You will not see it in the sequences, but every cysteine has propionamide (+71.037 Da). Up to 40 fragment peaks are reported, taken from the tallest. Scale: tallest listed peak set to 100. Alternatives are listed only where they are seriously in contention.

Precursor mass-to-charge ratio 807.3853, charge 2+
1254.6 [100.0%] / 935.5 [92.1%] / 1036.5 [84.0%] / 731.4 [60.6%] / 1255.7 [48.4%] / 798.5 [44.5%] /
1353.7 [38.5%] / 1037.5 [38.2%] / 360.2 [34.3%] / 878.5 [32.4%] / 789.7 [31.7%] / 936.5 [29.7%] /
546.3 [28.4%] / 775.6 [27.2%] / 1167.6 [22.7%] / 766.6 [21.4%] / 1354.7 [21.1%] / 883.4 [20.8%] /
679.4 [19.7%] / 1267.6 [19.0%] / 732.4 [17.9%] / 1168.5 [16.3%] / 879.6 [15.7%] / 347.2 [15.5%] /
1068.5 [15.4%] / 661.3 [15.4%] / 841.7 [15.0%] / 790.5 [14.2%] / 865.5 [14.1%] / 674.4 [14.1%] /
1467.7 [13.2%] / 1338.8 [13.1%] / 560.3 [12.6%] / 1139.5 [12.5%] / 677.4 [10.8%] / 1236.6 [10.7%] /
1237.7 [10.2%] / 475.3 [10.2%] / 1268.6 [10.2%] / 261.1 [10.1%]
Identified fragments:
1254.6,y12
935.5,y9
1036.5,y10
731.4,y7
1255.7,y12 M+1
798.5,parent-18^2
1353.7,y13
1037.5,y10 M+1
360.2,b3
878.5,y8
936.5,y9 M+1
546.3,y5
1167.6,y11
1354.7,y13 M+1
883.4,b8
679.4,b6
1267.6,b12
732.4,y7 M+1
1168.5,y11 M+1
879.6,y8 M+1
347.2,y3
1068.5,b10
661.3,b6-18
865.5,b8-18
674.4,y6
1467.7,b14
1338.8,b13
560.3,b5-18
1139.5,b11
677.4,y13^2
1236.6,y12-18
1237.7,y12-18 M+1
475.3,y4
1268.6,b12 M+1
261.1,b2
Proposed peptide: M[+15.9949]IVSMTGFGQAQAEK
Assignment confidence: very strong
PTMs: oxidation on M1

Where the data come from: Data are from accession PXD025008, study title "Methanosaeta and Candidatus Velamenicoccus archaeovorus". Recorded for this sample: run type: fraction series; organism: Methanosaeta and Candidatus Velamenicoccus archaeovorus (enrichment culture); material: cells; medium: methanogenic medium with limonene as carbon source; extract: 10 000 S pellet (10kS cells); fraction: gel slice 02. Enzyme used for proteolysis: trypsin. Data were collected with CID fragmentation on LTQ Orbitrap Velos. MS2 resolution: low (0.5 m/z tolerance).